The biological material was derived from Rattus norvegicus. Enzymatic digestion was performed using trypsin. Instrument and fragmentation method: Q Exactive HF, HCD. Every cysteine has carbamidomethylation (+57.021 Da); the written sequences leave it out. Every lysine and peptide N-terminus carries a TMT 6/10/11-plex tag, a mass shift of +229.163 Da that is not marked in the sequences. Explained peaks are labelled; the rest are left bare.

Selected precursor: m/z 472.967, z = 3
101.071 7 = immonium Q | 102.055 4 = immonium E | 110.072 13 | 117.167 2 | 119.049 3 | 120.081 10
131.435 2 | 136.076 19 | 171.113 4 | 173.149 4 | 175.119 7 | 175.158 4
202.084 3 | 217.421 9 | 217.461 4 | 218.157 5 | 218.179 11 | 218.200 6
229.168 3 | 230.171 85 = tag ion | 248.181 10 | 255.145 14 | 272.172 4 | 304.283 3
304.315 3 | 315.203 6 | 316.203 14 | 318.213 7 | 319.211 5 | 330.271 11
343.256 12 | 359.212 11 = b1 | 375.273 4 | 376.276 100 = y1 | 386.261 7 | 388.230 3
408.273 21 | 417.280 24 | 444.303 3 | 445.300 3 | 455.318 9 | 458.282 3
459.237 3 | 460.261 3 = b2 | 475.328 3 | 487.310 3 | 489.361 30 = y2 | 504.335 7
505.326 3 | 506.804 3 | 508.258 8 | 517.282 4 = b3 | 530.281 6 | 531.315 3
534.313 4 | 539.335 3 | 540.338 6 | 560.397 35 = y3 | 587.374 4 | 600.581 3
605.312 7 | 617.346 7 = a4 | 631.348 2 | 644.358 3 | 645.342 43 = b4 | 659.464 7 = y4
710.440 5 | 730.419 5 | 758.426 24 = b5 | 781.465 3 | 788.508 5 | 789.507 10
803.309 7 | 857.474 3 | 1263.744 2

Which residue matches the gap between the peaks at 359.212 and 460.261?
Here the gap is 101.049, a match for threonine (T) with its residue mass of 101.048.

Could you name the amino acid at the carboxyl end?
Residue: lysine (K).

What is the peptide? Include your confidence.
ETGQIVAIK
Confidence: 99%
Could also be: n/a

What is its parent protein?
non-specific serine/threonine protein kinase (Stk4, A0A8I5Y708), residues 138 to 146.